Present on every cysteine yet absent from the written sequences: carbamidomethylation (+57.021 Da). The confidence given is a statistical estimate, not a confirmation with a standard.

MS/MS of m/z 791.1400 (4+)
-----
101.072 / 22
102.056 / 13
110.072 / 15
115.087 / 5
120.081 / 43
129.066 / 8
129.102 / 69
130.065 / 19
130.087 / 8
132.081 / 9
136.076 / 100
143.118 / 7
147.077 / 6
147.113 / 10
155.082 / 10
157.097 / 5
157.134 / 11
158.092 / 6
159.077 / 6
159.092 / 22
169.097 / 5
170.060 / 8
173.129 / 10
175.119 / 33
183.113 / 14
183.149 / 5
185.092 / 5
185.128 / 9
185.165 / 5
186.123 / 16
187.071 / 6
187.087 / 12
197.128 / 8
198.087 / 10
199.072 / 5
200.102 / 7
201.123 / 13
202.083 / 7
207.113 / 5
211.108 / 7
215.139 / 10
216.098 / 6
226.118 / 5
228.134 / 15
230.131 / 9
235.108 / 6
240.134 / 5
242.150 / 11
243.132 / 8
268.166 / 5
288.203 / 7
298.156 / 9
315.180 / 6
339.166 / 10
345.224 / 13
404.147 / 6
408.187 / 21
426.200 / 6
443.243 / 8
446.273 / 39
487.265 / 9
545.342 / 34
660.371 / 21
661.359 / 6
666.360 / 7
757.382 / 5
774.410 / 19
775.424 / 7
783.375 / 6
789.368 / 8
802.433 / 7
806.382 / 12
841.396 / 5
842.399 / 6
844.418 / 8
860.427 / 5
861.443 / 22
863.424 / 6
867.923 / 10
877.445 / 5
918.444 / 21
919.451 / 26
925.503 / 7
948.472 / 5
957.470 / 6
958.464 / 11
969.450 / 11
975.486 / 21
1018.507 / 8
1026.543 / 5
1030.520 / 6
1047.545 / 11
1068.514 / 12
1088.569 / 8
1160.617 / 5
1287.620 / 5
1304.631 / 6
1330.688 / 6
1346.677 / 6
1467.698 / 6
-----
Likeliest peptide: WKQYEAYVQALEGKYTDLNSNDVTGLR
Probability correct: 0.90
Modified residues: none
Theoretical neutral mass: 3160.5465 Da
Precursor mass error: -4.9 ppm
Protein match: Pre-mRNA-splicing regulator WTAP (WTAP, Q15007)
Taxon: Homo sapiens
Measured neutral mass: 3160.531 Da
Residues the ladder does not order: W1-K2, Y4-A6, Q9-K14, Y15-D17
Identified fragments: 175.119 is y1 +R, 288.203 is y2 +L, 345.224 is y3 +G, 446.273 is y4 +T, 545.342 is y5 +V, 660.371 is y6 +D, 774.410 is y7 +N, 861.443 is y8 +S, 975.486 is y9 +N, 1088.569 is y10 +L, 1467.698 is y13 +YTD, 315.180 is b2 +WK, 158.092 is b2^2+, 443.243 is b3 +Q, 806.382 is b6 +YEA, 969.450 is b7 +Y, 1068.514 is b8 +V, 757.382 is y7-NH3, 844.418 is y8-NH3, 957.470 is y9-H2O, 958.464 is y9-NH3, 1287.620 is y12-NH3, 298.156 is b2-NH3, 101.072 is immonium Q, 102.056 is immonium E, 136.076 is immonium Y, 159.092 is immonium W

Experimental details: Sample: Homo sapiens. Proteins were cut into peptides with trypsin. Fragmentation was done with HCD.